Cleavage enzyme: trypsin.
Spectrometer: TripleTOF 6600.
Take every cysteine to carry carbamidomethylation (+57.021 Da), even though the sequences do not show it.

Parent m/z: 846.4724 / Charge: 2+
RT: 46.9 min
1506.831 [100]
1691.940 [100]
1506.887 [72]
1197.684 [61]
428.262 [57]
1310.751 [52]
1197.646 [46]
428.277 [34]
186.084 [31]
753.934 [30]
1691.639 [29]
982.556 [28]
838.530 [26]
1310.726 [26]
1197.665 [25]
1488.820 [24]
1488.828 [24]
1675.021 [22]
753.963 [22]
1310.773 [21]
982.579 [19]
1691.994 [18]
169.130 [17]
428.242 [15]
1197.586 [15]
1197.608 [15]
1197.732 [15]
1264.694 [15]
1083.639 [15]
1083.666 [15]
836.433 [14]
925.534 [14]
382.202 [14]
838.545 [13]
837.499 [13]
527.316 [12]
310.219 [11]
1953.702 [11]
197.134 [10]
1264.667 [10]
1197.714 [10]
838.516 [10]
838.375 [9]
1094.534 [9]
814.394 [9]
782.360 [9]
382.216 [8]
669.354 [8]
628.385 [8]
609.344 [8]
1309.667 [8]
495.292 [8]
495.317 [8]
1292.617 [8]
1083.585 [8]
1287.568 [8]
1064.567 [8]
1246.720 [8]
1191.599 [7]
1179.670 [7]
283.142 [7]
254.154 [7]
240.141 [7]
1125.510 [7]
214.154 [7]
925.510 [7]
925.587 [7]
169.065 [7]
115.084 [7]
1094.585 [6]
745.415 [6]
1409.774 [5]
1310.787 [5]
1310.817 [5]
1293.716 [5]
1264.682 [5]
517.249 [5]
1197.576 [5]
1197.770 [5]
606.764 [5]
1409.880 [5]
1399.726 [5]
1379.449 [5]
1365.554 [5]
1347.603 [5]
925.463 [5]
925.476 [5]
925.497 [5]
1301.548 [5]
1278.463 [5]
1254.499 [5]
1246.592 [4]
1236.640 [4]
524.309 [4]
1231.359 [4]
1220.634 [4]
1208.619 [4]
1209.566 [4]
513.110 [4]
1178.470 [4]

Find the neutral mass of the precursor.
1690.930 Da, which is the difference m/z − 1.00728 multiplied by 2.

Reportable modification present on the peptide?
No.

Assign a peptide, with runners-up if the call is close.
GQPVLNTGSPITVPVGR - 0.99

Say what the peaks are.
428.26 is y4, 628.39 is y6, 838.52 is y8, 925.53 is y9, 982.58 is y10, 1197.67 is y12, 1310.75 is y13, 1506.89 is y15, 753.93 is y15++, 186.08 is b2, 283.14 is b3, 382.20 is b4, 495.29 is b5, 609.34 is b6, 1064.57 is b11, 1264.69 is b13, 1179.67 is y12-H2O, 1293.72 is y13-NH3, 1488.83 is y15-H2O, 745.42 is y15-NH3++, 836.43 is b9-H2O, 1691.94 is precursor